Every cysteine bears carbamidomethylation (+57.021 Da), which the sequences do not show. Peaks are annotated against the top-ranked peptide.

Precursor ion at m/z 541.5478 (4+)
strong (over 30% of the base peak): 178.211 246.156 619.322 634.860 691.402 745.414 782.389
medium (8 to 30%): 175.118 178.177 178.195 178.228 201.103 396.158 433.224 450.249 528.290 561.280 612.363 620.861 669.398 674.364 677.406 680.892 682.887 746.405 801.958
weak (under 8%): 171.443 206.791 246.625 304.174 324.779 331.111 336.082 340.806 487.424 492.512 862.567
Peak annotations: 175.12 -> y1, 246.16 -> y2, 619.32 -> y5, 782.39 -> y6, 680.89 -> y11++, 745.41 -> y12++, 801.96 -> y13++, 304.17 -> b2, 433.22 -> b3, 561.28 -> b4, 674.36 -> b5, 634.86 -> b10++, 691.40 -> b11++, 528.29 -> b8-NH3++, 682.89 -> b11-NH3++
Sequences that fit:
  RFEQLELRPVLYN(-nh3)YLAR (fair)

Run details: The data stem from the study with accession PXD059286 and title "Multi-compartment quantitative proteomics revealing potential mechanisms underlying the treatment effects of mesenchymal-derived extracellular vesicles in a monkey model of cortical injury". The sample was prepared from Macaca mulatta. Experimental condition: material: depleted plasma; health: cortical injury of primary motor cortex; time: 14 days after injury (before second infusion). Cleaved with trypsin. Mass spectrometer Orbitrap Fusion Lumos, fragmentation HCD.